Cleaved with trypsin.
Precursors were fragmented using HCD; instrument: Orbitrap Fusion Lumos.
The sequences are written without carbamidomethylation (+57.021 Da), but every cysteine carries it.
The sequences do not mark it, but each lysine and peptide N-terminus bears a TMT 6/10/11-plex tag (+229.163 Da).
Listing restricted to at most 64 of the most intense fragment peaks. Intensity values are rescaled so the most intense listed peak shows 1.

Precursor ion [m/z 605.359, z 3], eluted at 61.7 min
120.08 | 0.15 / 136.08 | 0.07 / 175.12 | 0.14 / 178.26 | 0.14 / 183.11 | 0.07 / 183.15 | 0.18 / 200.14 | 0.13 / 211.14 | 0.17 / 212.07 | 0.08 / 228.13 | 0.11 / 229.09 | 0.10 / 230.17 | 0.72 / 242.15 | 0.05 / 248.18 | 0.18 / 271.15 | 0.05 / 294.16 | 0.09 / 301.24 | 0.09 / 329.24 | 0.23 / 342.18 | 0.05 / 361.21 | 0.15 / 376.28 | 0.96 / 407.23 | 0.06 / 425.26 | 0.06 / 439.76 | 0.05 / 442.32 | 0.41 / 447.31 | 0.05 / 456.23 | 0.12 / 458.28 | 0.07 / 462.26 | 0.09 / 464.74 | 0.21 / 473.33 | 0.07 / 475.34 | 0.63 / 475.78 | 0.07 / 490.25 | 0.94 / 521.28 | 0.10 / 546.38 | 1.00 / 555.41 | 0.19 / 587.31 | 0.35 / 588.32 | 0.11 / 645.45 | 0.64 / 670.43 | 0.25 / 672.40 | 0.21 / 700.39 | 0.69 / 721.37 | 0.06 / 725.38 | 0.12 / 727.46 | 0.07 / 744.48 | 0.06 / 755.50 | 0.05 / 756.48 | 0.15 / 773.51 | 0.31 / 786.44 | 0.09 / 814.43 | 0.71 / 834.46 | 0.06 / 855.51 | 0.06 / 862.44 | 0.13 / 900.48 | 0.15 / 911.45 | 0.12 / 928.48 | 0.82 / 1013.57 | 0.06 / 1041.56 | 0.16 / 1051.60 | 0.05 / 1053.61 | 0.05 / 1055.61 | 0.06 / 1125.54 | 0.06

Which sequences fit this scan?
MEPLNNLQVAVK (99%)

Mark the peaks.
546.38 -> y3 | 376.28 -> y1 | 490.25 -> b2 | 928.48 -> b6 | 230.17 -> tag ion | 814.43 -> b5 | 700.39 -> b4 | 645.45 -> y4 | 475.34 -> y2 | 587.31 -> b3 | 773.51 -> y5 | 672.40 -> a4 | 183.15 -> int(PL-CO) | 211.14 -> int(PL) | 1041.56 -> b7 | 361.21 -> b1 | 756.48 -> y5-NH3 | 900.48 -> a6 | 200.14 -> int(LN-CO) | 911.45 -> b6-NH3 | 228.13 -> int(LN) | 229.09 -> int(NN) | 462.26 -> a2 | 786.44 -> a5 | 1013.57 -> a7 | 242.15 -> int(LQ) | 342.18 -> int(LNN)

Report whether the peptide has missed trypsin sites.
Zero missed sites.

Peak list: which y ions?
y1, y2, y3, y4 and y5.

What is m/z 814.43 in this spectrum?
The m/z 814.43 peak is b5, meaning the first 5 residues (MEPLN), charge 1+.